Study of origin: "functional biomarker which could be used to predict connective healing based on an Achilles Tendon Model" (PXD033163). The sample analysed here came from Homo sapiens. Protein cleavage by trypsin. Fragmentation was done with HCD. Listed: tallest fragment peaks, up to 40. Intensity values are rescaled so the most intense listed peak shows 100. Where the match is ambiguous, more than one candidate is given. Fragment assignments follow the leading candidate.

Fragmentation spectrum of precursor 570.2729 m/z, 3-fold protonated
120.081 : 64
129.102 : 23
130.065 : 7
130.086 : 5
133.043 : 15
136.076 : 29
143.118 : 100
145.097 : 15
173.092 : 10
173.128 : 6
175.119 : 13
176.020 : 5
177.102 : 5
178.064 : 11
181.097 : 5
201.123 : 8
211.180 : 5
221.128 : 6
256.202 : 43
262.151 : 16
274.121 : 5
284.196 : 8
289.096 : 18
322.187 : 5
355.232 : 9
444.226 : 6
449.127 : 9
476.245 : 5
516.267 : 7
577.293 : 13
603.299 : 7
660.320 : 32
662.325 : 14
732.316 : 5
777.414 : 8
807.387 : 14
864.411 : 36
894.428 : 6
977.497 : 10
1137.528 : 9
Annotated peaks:
imm F: 120.081
imm C(cam): 133.043
a1: 143.118
y1: 175.119
a2: 256.202
int. LC(+57.02): 274.121
b2: 284.196
int. C(+57.02)Q: 289.096
y2: 322.187
b3: 444.226
int. C(+57.02)QC(+57.02): 449.127
y4: 516.267
y5: 603.299
y6: 660.320
b5: 732.316
y7: 807.387
y8: 864.411
y9: 977.497
y10: 1137.528
Leading candidate: (+57.02)-LLC(+57.02)QC(+57.02)LGFGSGHFR, 70%; something unlisted, 30%
Measured neutral mass: 1707.797 Da